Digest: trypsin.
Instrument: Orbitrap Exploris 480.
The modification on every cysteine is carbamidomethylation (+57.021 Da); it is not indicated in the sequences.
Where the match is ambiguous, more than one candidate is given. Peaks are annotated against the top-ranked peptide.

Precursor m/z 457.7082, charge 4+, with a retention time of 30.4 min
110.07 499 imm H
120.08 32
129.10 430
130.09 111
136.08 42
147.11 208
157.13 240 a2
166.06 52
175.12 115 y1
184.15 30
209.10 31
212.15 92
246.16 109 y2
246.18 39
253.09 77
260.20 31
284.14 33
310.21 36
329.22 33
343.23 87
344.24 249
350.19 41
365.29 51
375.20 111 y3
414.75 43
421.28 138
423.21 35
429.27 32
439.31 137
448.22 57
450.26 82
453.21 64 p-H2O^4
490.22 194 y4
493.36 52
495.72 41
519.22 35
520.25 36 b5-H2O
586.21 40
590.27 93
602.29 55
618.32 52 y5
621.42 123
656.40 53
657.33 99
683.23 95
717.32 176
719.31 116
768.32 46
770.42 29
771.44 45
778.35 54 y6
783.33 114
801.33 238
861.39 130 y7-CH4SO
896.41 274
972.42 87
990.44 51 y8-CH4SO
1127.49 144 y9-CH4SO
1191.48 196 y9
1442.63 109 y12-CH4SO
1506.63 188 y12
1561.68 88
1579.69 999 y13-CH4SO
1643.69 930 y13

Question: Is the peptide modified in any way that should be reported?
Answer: Yes, the following: oxidation on M9.

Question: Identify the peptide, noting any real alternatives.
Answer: AIHDTVHEM[Oxidation]CKDEAR - 0.98

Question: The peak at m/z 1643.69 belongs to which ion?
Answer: The annotation at m/z 1643.69 is y13, which stands for the last 13 residues (HDTVHEMCKDEAR), charge 1+.

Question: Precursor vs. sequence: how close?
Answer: Theoretical m/z = 457.7083, thus error = -0.1 ppm.